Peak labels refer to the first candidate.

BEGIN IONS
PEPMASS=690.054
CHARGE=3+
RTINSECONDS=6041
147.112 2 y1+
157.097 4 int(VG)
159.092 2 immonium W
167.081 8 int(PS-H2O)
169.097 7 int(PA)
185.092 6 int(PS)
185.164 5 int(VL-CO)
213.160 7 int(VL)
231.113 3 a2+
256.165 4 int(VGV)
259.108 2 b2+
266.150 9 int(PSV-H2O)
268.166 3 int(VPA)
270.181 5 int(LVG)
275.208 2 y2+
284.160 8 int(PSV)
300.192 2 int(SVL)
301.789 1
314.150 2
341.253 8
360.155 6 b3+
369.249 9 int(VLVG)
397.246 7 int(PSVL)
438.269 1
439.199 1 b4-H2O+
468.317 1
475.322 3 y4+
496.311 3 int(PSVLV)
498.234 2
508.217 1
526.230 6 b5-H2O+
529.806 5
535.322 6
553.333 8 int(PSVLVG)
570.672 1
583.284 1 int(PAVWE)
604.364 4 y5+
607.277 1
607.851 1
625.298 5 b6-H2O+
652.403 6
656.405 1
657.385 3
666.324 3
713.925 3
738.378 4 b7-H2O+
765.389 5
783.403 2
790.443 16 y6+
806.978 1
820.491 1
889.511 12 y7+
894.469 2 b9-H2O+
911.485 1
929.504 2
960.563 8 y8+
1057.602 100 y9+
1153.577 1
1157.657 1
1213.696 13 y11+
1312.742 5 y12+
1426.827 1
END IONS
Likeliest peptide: [-18.0106]-EFTPSVLVGVPAVWETVKK
How sure: moderate, 70%
Alternatives: -
Neutral mass: 2067.140 Da

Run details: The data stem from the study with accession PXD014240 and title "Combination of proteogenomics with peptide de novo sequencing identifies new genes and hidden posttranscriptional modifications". Material from Sordaria macrospora was analysed. Experimental condition: strain: R19027 (wild type); genotype: wild type; genome: PRJNA391581; material: mycelium; time: 7 days; medium: BMM liquid medium; method: trypsin digestion, pH 8. Digested with trypsin.